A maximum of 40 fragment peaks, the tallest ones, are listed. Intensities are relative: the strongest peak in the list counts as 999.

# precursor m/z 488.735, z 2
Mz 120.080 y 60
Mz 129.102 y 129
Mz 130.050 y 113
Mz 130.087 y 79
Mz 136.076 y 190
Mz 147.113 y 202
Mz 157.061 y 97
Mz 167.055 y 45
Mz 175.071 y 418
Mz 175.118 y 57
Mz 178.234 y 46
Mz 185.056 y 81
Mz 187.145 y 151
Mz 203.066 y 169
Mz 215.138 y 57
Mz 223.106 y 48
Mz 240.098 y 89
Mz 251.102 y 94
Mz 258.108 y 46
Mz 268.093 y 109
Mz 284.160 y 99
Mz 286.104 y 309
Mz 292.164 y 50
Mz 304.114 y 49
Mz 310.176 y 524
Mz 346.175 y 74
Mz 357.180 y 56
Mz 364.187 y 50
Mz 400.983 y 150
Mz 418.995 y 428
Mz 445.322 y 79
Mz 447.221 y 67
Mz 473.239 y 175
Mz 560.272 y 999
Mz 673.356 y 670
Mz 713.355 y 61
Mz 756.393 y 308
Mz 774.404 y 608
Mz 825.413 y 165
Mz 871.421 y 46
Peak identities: 147.113 y1+ +K; 310.176 y2+ +Y; 473.239 y3+ +Y; 560.272 y4+ +S; 673.356 y5+ +L; 774.404 y6+ +T; 203.066 b2+ +DS; 304.114 b3+ +T; 129.102 y1-H2O+; 130.087 y1-NH3+; 292.164 y2-H2O+; 756.393 y6-H2O+; 185.056 b2-H2O+; 286.104 b3-H2O+; 175.071 a2+; 187.145 int(TL-CO); 215.138 int(TL); 223.106 int(SY-CO); 251.102 int(SY); 346.175 int(LSY-H2O); 364.187 int(LSY); 136.076 immonium Y
Match: DSTLSYYK - 99%
Chemical formula: C44H65N9O16; Intensity explained: 75%; Bond coverage: 6 of 7; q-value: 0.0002; Observed mass: 975.455 Da; Order not shown by the fragments: D1-S2

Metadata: Species in the dataset: Spodoptera frugiperda and Trichoplusia ni. Conditions of this sample: strain: High Five; material: cells; extract: tryptic peptides, high pH reversed-phase prefractionated; method: MaxQuant Andromeda peak list, HCD FTMS. Proteins were digested with trypsin. Note that fragments of known charge are reported as if singly charged.